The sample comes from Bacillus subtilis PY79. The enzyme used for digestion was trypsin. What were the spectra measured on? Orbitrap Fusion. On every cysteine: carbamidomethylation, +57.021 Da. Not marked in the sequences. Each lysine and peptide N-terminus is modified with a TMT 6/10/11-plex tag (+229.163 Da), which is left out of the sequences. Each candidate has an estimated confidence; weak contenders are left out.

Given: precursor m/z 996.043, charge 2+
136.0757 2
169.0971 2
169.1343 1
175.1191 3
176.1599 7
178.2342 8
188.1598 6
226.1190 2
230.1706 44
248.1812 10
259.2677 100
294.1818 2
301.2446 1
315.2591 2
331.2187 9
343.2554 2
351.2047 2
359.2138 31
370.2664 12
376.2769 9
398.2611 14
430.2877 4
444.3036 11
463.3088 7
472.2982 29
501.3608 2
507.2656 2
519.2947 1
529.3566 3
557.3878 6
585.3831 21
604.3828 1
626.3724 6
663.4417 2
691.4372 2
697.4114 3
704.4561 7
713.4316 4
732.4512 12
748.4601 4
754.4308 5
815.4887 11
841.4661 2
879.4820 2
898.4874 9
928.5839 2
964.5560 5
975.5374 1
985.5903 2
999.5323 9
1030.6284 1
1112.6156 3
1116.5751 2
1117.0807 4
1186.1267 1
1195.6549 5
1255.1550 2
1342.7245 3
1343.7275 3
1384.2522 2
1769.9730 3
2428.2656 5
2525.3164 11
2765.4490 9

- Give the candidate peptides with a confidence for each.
  EIIFM[Oxidation]ITGSGAYSK
Reliability: fairly confident, 90%

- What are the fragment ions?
  376.2769 y(1), 463.3088 y(2), 626.3724 y(3), 697.4114 y(4), 754.4308 y(5), 841.4661 y(6), 898.4874 y(7), 999.5323 y(8), 1112.6156 y(9), 359.2138 b(1), 472.2982 b(2), 585.3831 b(3), 732.4512 b(4), 879.4820 b(5), 1195.6549 y(10)-CH4SO, 1342.7245 y(11)-CH4SO, 815.4887 b(5)-CH4SO, 331.2187 a(1), 444.3036 a(2), 557.3878 a(3), 704.4561 a(4), 136.0757 imm(Y), 230.1706 tag ion, 1343.7275 y(11)-CH4SO iso1

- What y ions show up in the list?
  y1, y2, y3, y4, y5, y6, y7, y8 and y9.